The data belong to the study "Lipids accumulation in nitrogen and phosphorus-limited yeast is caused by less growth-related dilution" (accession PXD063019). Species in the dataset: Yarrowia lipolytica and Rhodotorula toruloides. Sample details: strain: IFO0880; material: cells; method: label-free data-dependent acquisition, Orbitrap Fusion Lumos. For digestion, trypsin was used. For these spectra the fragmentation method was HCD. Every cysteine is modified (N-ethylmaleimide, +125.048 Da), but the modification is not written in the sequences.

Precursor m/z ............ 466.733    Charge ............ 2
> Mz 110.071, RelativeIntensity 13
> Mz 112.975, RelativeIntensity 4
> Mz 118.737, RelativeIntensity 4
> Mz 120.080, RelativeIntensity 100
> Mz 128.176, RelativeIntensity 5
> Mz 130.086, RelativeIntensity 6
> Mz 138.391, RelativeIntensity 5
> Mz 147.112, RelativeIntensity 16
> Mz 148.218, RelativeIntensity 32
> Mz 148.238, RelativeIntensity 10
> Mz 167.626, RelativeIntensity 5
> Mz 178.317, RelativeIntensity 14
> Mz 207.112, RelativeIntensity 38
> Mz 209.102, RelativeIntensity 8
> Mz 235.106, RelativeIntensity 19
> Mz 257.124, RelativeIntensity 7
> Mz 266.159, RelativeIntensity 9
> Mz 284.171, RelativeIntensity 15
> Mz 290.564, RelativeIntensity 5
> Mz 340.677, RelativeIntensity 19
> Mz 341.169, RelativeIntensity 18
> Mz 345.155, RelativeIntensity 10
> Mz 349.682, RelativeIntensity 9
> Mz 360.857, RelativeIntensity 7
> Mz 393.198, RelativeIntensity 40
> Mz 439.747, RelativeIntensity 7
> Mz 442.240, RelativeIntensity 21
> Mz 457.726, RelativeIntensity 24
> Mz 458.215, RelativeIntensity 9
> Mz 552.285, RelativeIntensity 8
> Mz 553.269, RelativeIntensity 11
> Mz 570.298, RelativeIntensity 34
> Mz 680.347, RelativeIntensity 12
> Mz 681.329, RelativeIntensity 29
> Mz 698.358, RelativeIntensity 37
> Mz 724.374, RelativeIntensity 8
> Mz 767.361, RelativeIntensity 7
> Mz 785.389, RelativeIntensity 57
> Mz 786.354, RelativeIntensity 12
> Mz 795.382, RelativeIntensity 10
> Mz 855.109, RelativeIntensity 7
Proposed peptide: FSQQSAHK
Est. probability: 99%
Modified residues: none; Formula: C40H61N13O13; Share of listed intensity explained: 82%; Bond coverage: 6 of 7; Termini: one end was not made by the enzyme
Assigned peaks: 110.071 imm H, 120.080 imm F, 130.086 y1-NH3+, 147.112 y1+, 207.112 a2+, 209.102 internal AH, 235.106 b2+, 257.124 internal QQ, 266.159 y2-H2O+, 284.171 y2+, 340.677 y6-H2O++, 341.169 y6-NH3++, 345.155 b3-H2O+, 349.682 y6++, 393.198 y7++, 442.240 y4+, 457.726 p-H2O++, 458.215 p-NH3++, 552.285 y5-H2O+, 553.269 y5-NH3+, 570.298 y5+, 680.347 y6-H2O+, 681.329 y6-NH3+, 698.358 y6+, 785.389 y7+, 786.354 b7+